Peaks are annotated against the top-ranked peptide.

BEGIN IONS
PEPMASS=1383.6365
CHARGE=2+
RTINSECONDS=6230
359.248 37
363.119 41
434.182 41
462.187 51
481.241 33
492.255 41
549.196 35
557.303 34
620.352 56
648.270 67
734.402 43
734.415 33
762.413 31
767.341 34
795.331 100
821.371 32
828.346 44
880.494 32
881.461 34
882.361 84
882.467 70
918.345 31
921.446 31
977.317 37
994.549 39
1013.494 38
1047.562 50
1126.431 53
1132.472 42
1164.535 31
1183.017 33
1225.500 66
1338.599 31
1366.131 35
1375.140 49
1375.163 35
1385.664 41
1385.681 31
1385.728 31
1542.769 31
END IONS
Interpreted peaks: 363.119 b3 | 462.187 b4 | 620.352 y5 | 648.270 b5 | 734.402 y6 | 767.341 a6 | 795.331 b6 | 881.461 y7 | 882.361 b7 | 994.549 y8 | 1126.431 b9 | 1225.500 b10 | 1338.599 b11 | 1375.140 p-NH3^2
Possible peptides:
1. C(pam)GMVWFSEDVLSTDMIFNNFLAR (99%)
PTMs: propionamide on C1
Elemental formula: C124H184N30O36S3
Theoretical neutral mass: 2765.2652 Da
Explained intensity: 44%
Bond coverage: 12 of 22
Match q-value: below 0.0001
From protein: Cytoplasmic dynein 1 heavy chain 1 (DYNC1H1, Q14204)
Protein's organism: Homo sapiens
Neutral mass: 2765.258 Da
Order taken from the database: C1-M3, E8-D9, S12-M15, N19-R23

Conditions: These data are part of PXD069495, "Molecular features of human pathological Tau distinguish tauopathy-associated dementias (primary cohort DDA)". The material is from Homo sapiens. Sample details: material: cerebral cortex; clinical group: Alzheimer disease; extract: sarkosyl-insoluble fraction. The peptides result from digestion with trypsin. Note that the instrument was timsTOF Pro.